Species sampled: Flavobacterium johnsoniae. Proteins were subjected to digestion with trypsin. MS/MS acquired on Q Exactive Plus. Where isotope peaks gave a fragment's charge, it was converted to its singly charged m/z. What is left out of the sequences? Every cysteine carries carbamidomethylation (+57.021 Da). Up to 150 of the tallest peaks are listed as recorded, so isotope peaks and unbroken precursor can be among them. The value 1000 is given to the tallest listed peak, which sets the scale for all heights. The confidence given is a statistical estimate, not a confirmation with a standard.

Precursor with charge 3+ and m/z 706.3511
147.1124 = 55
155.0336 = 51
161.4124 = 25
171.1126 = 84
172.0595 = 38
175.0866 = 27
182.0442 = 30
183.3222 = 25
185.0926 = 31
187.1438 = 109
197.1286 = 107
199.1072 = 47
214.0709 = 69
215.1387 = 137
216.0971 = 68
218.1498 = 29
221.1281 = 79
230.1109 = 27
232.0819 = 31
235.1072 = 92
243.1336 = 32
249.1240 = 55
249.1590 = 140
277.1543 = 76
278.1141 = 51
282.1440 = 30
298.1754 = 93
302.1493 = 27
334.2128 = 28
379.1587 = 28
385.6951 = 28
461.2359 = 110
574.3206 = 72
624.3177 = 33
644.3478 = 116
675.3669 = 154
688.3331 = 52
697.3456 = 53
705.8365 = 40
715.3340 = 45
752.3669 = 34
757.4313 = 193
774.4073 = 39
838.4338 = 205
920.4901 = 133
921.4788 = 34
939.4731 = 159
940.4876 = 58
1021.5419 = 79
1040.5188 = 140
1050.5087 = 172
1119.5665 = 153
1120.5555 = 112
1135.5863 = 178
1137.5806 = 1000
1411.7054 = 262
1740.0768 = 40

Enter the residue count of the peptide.
19 residues long.

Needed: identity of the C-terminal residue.
K, that is, lysine.

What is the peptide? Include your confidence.
ITTFSSNTQPTTYTLNEAK (prob. 99%)

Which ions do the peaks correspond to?
y_1+	147.11
PT-CO internal	171.11
a_2+	187.14
b_2-H2O+	197.13
PT internal	199.11
b_2+	215.14
NT internal	216.10
y_2+	218.15
TF-CO internal	221.13
FS internal	235.11
TF internal	249.12
b_3-H2O+	298.18
y_4+	461.24
y_5+	574.32
y_11-H2O++	624.32
y_6+	675.37
y_7+	838.43
y_8-H2O+	921.48
y_8+	939.47
y_9+	1040.52
y_10-H2O+	1119.57
y_10-NH3+	1120.56
y_10+	1137.58

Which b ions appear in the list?
b2.

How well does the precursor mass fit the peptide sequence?
Since the calculated m/z is 706.3514, the error works out to -0.5 ppm.

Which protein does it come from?
Dipeptidyl-peptidase-4 (SAMN05444388_101522, A0A1M5GQZ5), residues 428 to 446.

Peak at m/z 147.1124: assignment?
The m/z 147.1124 peak is y_1+, meaning the last residue (K), charge 1+.